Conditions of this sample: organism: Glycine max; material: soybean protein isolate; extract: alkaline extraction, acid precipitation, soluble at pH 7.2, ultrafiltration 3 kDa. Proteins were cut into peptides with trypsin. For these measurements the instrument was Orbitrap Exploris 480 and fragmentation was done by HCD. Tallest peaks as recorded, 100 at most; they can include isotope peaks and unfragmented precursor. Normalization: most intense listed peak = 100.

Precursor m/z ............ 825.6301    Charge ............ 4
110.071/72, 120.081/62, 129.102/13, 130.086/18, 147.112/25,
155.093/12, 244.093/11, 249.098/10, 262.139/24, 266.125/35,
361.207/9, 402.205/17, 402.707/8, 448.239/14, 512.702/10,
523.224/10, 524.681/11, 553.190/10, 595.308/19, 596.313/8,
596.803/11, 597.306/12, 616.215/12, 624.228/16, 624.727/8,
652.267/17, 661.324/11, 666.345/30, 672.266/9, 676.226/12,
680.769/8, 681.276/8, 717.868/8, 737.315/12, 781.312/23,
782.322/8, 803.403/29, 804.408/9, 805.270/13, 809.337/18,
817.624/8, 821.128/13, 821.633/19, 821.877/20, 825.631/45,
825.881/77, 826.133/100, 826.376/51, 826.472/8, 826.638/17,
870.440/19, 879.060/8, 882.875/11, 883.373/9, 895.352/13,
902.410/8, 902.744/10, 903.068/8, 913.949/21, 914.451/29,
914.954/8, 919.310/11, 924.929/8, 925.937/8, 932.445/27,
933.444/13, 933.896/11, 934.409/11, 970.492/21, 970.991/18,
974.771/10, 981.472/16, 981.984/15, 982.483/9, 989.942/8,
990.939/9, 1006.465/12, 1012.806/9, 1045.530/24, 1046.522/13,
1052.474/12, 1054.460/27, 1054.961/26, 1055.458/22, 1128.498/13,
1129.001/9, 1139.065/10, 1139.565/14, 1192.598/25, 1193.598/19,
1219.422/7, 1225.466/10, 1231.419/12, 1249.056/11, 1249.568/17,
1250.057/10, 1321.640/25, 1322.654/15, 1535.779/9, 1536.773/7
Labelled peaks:
110.071 → Imm-H
120.081 → Imm-F
129.102 → y(1)-H2O
130.086 → y(1)-NH3
147.112 → y(1)
244.093 → internal EN
249.098 → b(2)-NH3
262.139 → y(2)
266.125 → b(2)
361.207 → y(3)
402.205 → y(7)^2+
402.707 → y(7)^2+ iso1
448.239 → y(4)
523.224 → b(4)
595.308 → y(5)
596.313 → y(5) iso1
596.803 → y(10)^2+
597.306 → y(10)^2+ iso1
624.228 → b(11)^2+
624.727 → b(11)^2+ iso1
652.267 → b(5)
661.324 → y(11)^2+
666.345 → y(6)
680.769 → b(12)^2+
681.276 → b(12)^2+ iso1
717.868 → y(12)^2+
737.315 → b(13)^2+
781.312 → b(6)
782.322 → b(6) iso1
803.403 → y(7)
804.408 → y(7) iso1
809.337 → b(15)^2+
821.128 → prec-H2O^4+
825.631 → prec^4+
825.881 → prec^4+ iso1
826.133 → prec^4+ iso2
870.440 → y(15)^2+
882.875 → b(16)^2+
883.373 → b(16)^2+ iso1
895.352 → b(7)
902.410 → b(24)^3+
902.744 → b(24)^3+ iso1
913.949 → y(16)^2+
914.451 → y(16)^2+ iso1
914.954 → y(16)^2+ iso2
932.445 → y(8)
933.444 → y(8) iso1
970.492 → y(17)^2+
970.991 → y(17)^2+ iso1
989.942 → b(18)^2+
1045.530 → y(9)
1054.460 → b(19)^2+
1054.961 → b(19)^2+ iso1
1055.458 → b(19)^2+ iso2
1192.598 → y(10)
1193.598 → y(10) iso1
1249.056 → b(22)^2+
1249.568 → b(22)^2+ iso1
1321.640 → y(11)
1322.654 → y(11) iso1
1535.779 → y(13)
1536.773 → y(13) iso1
Possible identities:
#1 HQQEEENEGGSILSGFTLEFLEHAFSVDK, carrying a sodium ion in place of a proton (+21.982 Da) at an undetermined site: 0.90
From protein: Glycinin G1 (GY1, P04776)
Location: 209-237